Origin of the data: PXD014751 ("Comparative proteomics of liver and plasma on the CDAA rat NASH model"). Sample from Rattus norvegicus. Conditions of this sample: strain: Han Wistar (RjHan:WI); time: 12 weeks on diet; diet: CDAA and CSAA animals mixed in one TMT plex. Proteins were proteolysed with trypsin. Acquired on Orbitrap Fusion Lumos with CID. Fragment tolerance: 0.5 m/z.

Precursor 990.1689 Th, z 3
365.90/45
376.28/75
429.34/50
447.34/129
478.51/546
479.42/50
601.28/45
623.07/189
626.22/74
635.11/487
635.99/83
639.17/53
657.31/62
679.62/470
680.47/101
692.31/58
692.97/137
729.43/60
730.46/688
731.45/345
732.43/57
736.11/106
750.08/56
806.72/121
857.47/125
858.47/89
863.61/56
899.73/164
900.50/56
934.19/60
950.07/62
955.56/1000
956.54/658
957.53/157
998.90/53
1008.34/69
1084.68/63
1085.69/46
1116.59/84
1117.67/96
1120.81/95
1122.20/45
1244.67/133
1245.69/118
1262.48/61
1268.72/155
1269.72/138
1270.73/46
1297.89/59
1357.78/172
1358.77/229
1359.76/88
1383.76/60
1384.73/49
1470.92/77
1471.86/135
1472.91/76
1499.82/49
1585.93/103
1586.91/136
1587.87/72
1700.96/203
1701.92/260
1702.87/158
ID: [+229.1629]-ELEQQMQQILDDPSEPQPGEAK[+229.1629]
Chance of being right: 99%
Modified residues: a TMT 6/10/11-plex tag on the N-terminus and a TMT 6/10/11-plex tag on K22
Chemical formula: C121[13C]8H208N30[15N]2O45S
Calculated monoisotopic mass: 2967.4901 Da
Precursor mass error: -1.8 ppm
Explained intensity: 74%
Backbone bonds with an ion: 15 of 21
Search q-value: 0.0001
Source protein: Carnitine O-palmitoyltransferase 1, liver isoform (Cpt1a, P32198)
Residues: 358-379
Observed mass: 2967.485 Da
Residues the ladder does not order: E1-E3, M6-Q7, P16-Q17, P18-E20
Ion assignments: {"y(5)^2": 365.90, "y(1)": 376.28, "y(2)": 447.34, "y(7)^2": 478.51, "b(3)": 601.28, "b(8)^2": 623.07, "y(10)^2": 635.11, "b(9)^2": 679.62, "y(11)^2": 692.31, "b(4)": 729.43, "y(5)": 730.46, "y(5) iso1": 731.45, "b(10)^2": 736.11, "y(12)^2": 750.08, "y(13)^2": 806.72, "b(5)": 857.47, "b(13)^2": 899.73, "b(14)-H2O^2": 934.19, "y(7)": 955.56, "y(7) iso1": 956.54, "y(8)": 1084.68, "y(8) iso1": 1085.69, "b(7)": 1116.59, "y(18)^2": 1120.81, "b(8)": 1244.67, "b(8) iso1": 1245.69, "y(10)": 1268.72, "y(10) iso1": 1269.72, "b(9)": 1357.78, "y(11)": 1383.76, "y(11) iso1": 1384.73, "b(10)": 1470.92, "b(11)": 1585.93, "b(12)": 1700.96, "b(12) iso1": 1701.92}